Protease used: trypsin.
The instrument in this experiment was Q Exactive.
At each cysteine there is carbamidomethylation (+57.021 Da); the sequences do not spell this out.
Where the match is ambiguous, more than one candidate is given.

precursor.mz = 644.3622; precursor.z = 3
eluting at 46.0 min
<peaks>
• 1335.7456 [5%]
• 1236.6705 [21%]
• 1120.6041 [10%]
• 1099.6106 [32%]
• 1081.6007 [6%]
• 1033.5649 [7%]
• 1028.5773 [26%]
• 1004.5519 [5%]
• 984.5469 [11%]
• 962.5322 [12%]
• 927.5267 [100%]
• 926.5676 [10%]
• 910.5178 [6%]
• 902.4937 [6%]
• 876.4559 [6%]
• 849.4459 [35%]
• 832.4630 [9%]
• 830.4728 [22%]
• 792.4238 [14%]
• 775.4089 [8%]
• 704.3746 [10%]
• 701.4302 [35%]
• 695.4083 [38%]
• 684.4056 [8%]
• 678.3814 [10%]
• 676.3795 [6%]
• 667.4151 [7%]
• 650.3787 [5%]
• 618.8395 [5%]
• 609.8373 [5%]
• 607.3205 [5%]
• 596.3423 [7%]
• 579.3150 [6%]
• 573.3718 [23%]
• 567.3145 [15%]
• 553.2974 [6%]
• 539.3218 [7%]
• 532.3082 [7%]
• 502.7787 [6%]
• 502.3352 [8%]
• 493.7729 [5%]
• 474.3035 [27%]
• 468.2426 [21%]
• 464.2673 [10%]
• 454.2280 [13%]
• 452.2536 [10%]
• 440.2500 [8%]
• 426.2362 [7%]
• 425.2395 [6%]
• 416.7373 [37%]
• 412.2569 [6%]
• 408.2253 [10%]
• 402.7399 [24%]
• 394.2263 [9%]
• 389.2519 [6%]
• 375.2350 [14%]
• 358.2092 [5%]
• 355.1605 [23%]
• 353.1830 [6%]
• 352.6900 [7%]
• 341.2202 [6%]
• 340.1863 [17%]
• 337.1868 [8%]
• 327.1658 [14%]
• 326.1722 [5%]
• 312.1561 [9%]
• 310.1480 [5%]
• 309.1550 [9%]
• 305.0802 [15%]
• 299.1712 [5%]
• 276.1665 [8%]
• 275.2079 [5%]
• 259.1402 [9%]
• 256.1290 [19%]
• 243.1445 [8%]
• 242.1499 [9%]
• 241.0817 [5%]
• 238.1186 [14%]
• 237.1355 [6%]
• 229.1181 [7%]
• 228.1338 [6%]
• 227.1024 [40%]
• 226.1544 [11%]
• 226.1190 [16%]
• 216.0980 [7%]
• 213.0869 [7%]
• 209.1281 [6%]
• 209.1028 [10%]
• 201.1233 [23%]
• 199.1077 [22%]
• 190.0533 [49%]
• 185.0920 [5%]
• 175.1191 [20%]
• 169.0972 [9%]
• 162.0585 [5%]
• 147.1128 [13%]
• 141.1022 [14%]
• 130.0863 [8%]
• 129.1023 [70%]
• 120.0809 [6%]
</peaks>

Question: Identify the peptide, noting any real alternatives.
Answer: KPELQVHATPEQVVVTR - almost certain, 99%

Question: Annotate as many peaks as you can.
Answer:
mz,ion
927.53,y8
227.10,internal-PE
695.41,b6
416.74,b7²⁺
701.43,y6
1099.61,y10
474.30,y4
1028.58,y9
201.12,internal-VT
573.37,y5
355.16,internal-PEQ
199.11,internal-TP
830.47,y7
1236.67,y11
468.24,internal-PELQ
175.12,y1
340.19,internal-PEL
567.31,internal-PELQV
375.24,y3
454.23,internal-PEQV
226.15,b2
408.23,b7-NH3²⁺
452.25,b8²⁺
209.10,internal-HA
464.27,y8²⁺
704.37,internal-PELQVH
678.38,b6-NH3
169.10,b3-H2O²⁺
242.15,internal-LQ
259.14,y2-NH3
832.46,b7
276.17,y2
684.41,y6-NH3
337.19,b3-H2O
596.34,b5
667.42,a6
553.30,internal-PEQVV
228.13,internal-QV
1081.60,y10-H2O
341.22,internal-LQV
579.32,b5-NH3
209.13,b2-NH3
237.14,internal-VH
502.78,b9²⁺
493.77,b9-H2O²⁺
1335.75,y12
1004.55,b9
618.84,y11²⁺
609.84,y11-H2O²⁺
358.21,y3-NH3
607.32,b11-NH3²⁺
Another precursor seems to contribute: APSAIGPYSQGIK, charge 2, m/z 644.85; its peaks: y1 147.11, b3 256.13, b4 327.17, b5 440.25, y5 532.31, y7 792.42, y8 849.45, y9 962.53, y10 1033.56, y11 1120.60